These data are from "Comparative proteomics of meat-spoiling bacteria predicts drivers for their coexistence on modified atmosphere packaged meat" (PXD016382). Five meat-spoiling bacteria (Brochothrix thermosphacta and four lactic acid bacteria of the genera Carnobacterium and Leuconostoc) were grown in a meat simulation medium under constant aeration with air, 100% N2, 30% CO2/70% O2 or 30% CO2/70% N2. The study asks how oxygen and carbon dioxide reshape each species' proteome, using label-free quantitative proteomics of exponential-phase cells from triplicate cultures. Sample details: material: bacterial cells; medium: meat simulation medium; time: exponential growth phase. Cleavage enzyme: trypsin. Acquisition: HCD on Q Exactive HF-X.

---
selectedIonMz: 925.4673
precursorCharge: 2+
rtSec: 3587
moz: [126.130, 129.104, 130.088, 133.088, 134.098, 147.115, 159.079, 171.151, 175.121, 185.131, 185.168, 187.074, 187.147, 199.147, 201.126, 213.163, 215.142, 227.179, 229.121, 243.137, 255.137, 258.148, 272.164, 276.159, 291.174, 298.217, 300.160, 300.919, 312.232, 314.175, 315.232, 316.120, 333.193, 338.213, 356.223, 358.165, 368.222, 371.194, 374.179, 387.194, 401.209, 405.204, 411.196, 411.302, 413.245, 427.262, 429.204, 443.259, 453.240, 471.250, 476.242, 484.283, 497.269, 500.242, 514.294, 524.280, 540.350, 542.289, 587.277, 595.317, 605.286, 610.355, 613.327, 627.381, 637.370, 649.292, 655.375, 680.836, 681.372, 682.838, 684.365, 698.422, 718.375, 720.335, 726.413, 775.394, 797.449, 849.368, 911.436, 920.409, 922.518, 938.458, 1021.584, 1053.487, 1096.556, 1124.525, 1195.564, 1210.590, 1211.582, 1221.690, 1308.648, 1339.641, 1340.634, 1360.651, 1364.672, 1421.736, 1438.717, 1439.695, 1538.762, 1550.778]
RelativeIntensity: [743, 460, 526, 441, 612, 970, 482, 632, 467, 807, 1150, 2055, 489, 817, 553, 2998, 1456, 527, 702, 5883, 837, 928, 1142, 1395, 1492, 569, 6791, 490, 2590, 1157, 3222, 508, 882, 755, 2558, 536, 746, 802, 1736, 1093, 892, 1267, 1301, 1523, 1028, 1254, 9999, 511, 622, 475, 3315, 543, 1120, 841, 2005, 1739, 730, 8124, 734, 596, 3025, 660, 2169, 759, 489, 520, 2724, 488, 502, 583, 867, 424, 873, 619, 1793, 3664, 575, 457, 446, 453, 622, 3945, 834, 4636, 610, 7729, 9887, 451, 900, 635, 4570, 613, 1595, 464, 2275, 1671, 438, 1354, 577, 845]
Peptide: DAIELLAADYGIEAEEK, probability 99%
Mods: none
Elemental formula: C81H128N18O31
Calculated monoisotopic mass: 1848.8993 Da
Matched intensity: 69%
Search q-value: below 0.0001
Protein's organism: Carnobacterium divergens
Fragment ions: {"y1": 147.115, "y2": 276.159, "y3": 405.204, "y4": 476.242, "y5": 605.286, "y6": 718.375, "y7": 775.394, "y8": 938.458, "y9": 1053.487, "y10": 1124.525, "y11": 1195.564, "y12": 1308.648, "y13": 1421.736, "y14": 1550.778, "b2": 187.074, "b3": 300.160, "b4": 429.204, "b5": 542.289, "b6": 655.375, "b7": 726.413, "b8": 797.449, "y1-H2O": 129.104, "y1-NH3": 130.088, "y2-H2O": 258.148, "y3-H2O": 387.194, "y5-H2O": 587.277, "b4-H2O": 411.196, "b5-H2O": 524.280, "b6-H2O": 637.370, "a2": 159.079, "a3": 272.164, "a4": 401.209, "a5": 514.294, "a6": 627.381, "a7": 698.422, "AI internal": 185.131, "IE-CO internal": 215.142, "LL internal": 227.179, "IE internal": 243.137, "LLA internal": 298.217, "AIE internal": 314.175, "IEL-H2O internal": 338.213, "IEL internal": 356.223, "LAAD internal": 371.194, "AIEL internal": 427.262}
Probable co-eluting peptide: VLVVVEDTNDFATLSAR/2 at m/z 925.00, with y1 175.121, b2 213.163, b3 312.232, y3 333.193, b4 411.302, y11 1210.590